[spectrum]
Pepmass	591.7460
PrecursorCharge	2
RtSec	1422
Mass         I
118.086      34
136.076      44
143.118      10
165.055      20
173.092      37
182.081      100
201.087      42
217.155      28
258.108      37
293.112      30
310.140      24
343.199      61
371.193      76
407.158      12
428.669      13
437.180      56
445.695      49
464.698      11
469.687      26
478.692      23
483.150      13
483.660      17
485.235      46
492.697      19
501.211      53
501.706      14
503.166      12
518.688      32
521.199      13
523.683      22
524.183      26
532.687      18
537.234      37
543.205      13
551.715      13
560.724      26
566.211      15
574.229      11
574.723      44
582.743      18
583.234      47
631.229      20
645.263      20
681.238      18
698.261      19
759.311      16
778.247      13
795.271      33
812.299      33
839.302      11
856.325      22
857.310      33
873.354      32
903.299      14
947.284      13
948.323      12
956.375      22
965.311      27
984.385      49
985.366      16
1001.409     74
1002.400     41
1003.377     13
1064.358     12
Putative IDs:
- AEGINC[Carbamidomethyl]NNQY	secure
Mass error: +0.3 ppm; Matched intensity: 50%; Backbone bonds with an ion: 8 of 9; Residues whose order the peaks leave open: A1-E2
Identified fragments:
* 136.076 = immonium Y
* 173.092 = a(2)
* 182.081 = y(1)
* 201.087 = b(2)
* 258.108 = b(3)
* 293.112 = y(2)-NH3
* 310.140 = y(2)
* 343.199 = a(4)
* 371.193 = b(4)
* 407.158 = y(3)-NH3
* 485.235 = b(5)
* 503.166 = NC[Carbamidomethyl]NN internal
* 521.199 = y(4)-NH3
* 582.743 = precursor-H2O^2
* 583.234 = precursor-NH3^2
* 645.263 = b(6)
* 698.261 = y(5)
* 759.311 = b(7)
* 795.271 = y(6)-NH3
* 812.299 = y(6)
* 856.325 = b(8)-NH3
* 873.354 = b(8)
* 984.385 = b(9)-NH3
* 1001.409 = b(9)

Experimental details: Sample details: run type: standard. The fragmentation method was HCD. No biological sample was used; the peptides were synthesised.